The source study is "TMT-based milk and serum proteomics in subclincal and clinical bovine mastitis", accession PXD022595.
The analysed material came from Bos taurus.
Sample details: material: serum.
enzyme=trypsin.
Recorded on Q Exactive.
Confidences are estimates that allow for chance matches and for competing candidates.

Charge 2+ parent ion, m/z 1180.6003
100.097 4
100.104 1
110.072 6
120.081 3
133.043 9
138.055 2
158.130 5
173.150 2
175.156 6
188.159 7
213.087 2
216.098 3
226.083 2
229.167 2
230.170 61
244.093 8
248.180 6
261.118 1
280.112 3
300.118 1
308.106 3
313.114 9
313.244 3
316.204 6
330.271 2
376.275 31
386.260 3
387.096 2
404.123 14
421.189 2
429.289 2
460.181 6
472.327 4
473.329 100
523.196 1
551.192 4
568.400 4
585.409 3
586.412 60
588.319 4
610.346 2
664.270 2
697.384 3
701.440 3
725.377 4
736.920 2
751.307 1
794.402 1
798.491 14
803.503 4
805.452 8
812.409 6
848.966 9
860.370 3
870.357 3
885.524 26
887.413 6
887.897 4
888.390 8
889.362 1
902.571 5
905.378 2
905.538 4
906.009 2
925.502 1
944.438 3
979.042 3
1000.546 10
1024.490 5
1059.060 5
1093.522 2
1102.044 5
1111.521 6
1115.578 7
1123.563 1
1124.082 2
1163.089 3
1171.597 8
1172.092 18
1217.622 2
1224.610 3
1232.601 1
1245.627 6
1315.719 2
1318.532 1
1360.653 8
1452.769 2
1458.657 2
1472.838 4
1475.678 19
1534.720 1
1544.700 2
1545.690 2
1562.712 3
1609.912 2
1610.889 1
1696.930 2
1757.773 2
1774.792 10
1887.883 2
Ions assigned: 376.275 [y1], 473.329 [y2], 586.412 [y3], 701.440 [y4], 798.491 [y5], 885.524 [y6], 1000.546 [y7], 1115.578 [y8], 1472.838 [y9], 736.920 [y9(2+)], 805.452 [y10(2+)], 1696.930 [y11], 848.966 [y11(2+)], 979.042 [y13(2+)], 1059.060 [y14(2+)], 244.093 [b2], 404.123 [b3], 551.192 [b4], 664.270 [b5], 751.307 [b6], 1245.627 [b8], 1360.653 [b9], 1475.678 [b10], 1562.712 [b11], 1774.792 [b13], 887.897 [b13(2+)], 1887.883 [b14], 944.438 [b14(2+)], 568.400 [y3-H2O], 226.083 [b2-H2O], 387.096 [b3-NH3], 870.357 [b7-H2O], 1458.657 [b10-NH3], 1544.700 [b11-H2O], 1545.690 [b11-NH3], 1757.773 [b13-NH3], 216.098 [a2], 523.196 [a4], 1217.622 [a8], 1534.720 [a11], 1171.597 [precursor-H2O(2+)], 1172.092 [precursor-NH3(2+)], 213.087 [int(PD)], 280.112 [int(C(+57.02)F-CO)], 300.118 [int(DSP)], 308.106 [int(C(+57.02)F)], 421.189 [int(C(+57.02)FL)], 588.319 [int(K(+229.16)DD)], 610.346 [int(HK(+229.16)D)], 697.384 [int(SHK(+229.16)D)], 725.377 [int(HK(+229.16)DD)], 110.072 [H immonium], 120.081 [F immonium], 133.043 [C(cam) immonium], 230.170 [cleaved tag]
Sequence: NEC(+57.02)FLSHK(+229.16)DDSPDLPK(+229.16), 0.99
Share of listed intensity explained: 78%; Cleavages seen: 14 of 15; Precursor neutral mass: 2359.186 Da; Residues the ladder does not order: N1-E2